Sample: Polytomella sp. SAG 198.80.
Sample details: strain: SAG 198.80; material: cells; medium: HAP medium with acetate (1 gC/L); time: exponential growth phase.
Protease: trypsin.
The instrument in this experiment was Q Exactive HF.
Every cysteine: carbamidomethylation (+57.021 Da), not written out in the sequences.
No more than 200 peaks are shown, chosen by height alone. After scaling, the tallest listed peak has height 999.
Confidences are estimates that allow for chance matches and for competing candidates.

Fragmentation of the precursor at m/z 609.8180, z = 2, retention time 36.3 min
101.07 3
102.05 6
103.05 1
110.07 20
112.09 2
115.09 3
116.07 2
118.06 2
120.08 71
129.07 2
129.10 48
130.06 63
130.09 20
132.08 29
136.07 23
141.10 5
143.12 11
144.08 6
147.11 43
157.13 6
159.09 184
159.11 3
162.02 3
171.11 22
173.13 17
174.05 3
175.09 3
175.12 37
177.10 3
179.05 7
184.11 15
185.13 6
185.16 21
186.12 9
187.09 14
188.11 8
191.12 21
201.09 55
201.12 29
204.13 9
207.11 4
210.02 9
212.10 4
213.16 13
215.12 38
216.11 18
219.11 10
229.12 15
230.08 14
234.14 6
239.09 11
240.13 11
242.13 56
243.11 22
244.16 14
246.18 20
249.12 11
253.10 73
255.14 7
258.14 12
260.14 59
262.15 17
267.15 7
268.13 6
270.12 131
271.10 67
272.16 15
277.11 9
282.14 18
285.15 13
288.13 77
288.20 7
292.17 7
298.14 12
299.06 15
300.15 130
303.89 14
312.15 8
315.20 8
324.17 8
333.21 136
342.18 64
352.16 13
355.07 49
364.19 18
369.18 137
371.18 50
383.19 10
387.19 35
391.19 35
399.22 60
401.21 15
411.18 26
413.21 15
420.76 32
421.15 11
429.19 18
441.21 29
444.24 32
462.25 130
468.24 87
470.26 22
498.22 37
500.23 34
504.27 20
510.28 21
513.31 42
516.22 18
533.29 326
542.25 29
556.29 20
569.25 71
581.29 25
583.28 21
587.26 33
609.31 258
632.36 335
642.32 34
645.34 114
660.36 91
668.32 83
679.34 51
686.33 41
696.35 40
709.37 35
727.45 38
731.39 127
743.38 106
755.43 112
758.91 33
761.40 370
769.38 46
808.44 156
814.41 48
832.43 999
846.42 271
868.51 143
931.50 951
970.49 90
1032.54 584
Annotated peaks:
  147.11 y1
  246.18 y2
  333.21 y3
  462.25 y4
  533.29 y5
  267.15 y5²⁺
  632.36 y6
  761.40 y7
  832.43 y8
  931.50 y9
  288.13 b2
  129.10 y1-H2O
  130.09 y1-NH3
  315.20 y3-H2O
  444.24 y4-H2O
  258.14 y5-H2O²⁺
  743.38 y7-H2O
  270.12 b2-H2O
  260.14 a2
  143.12 int(VA-CO)
  171.11 int(VA)
  173.13 int(TV-CO)
  201.09 int(AE)
  201.12 int(TV)
  229.12 int(EV)
  272.16 int(TVA)
  282.14 int(VAE-H2O)
  300.15 int(VAE)
  387.19 int(VAES)
  399.22 int(VAEV)
  429.19 int(EVAE)
  102.05 immonium E
  159.09 immonium W
Top hit: WTVAEVAESVK
How sure: 99%
Modifications: none
Elemental formula: C55H87N13O18
Precursor mass error: -6.4 ppm
Bond coverage: 9 of 10
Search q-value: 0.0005
Residues whose order the peaks leave open: W1-T2